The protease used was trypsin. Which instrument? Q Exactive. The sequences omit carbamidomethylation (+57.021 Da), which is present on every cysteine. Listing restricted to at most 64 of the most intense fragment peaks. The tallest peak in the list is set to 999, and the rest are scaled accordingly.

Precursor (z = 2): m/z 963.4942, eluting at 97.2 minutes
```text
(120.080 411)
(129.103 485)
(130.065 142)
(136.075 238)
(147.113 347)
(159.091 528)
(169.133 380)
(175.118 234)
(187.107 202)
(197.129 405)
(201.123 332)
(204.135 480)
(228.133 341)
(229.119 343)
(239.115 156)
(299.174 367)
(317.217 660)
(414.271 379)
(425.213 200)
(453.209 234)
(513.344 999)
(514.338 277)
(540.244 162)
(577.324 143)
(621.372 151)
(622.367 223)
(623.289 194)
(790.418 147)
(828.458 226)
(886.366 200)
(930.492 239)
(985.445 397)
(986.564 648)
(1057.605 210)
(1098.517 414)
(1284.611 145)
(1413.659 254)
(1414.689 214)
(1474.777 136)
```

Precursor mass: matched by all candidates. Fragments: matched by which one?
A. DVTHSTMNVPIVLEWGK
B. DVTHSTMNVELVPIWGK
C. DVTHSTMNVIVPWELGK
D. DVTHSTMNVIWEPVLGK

The answer is D, DVTHSTMNVIWEPVLGK.

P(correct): 99%
Ions assigned: 129.103 [y1-H2O+]; 147.113 [y1+]; 159.091 [immonium W]; 169.133 [internal PV-CO]; 187.107 [a2+]; 197.129 [internal PV]; 201.123 [internal VT]; 204.135 [y2+]; 239.115 [internal TH]; 317.217 [y3+]; 425.213 [a4+]; 453.209 [b4+]; 513.344 [y5+]; 540.244 [b5+]; 623.289 [b6-H2O+]; 828.458 [y7+]; 886.366 [b8+]; 985.445 [b9+]; 1098.517 [b10+]; 1284.611 [b11+]; 1413.659 [b12+]